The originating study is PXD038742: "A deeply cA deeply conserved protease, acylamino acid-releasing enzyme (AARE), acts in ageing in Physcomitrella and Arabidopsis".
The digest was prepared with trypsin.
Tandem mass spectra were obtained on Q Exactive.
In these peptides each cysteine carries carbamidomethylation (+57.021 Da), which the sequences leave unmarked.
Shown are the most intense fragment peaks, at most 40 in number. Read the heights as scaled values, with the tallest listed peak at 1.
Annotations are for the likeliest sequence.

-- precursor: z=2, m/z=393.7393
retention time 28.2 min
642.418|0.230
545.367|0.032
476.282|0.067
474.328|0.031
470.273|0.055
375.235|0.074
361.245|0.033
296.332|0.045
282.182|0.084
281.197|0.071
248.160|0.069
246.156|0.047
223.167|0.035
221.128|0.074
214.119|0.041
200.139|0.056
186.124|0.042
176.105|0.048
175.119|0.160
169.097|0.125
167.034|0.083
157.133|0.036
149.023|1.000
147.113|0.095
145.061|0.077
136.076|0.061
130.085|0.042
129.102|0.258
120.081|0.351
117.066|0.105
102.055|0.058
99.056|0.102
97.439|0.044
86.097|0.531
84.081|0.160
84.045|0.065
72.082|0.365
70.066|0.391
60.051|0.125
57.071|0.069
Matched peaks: 147.113 (y1+ +K); 248.160 (y2+ +T); 361.245 (y3+ +L); 474.328 (y4+ +I); 545.367 (y5+ +A); 642.418 (y6+ +P); 145.061 (b2+ +GS); 129.102 (y1-H2O+); 130.085 (y1-NH3+); 117.066 (a2+); 214.119 (a3+); 282.182 (internal-PAI); 70.066 (immonium P); 84.081 (immonium K-NH3); 86.097 (immonium L/I)
Best hit: GSPAILTK, probability 0.99
Mods: none
Error: -0.8 ppm
Explained intensity: 40%
Observed mass: 785.464 Da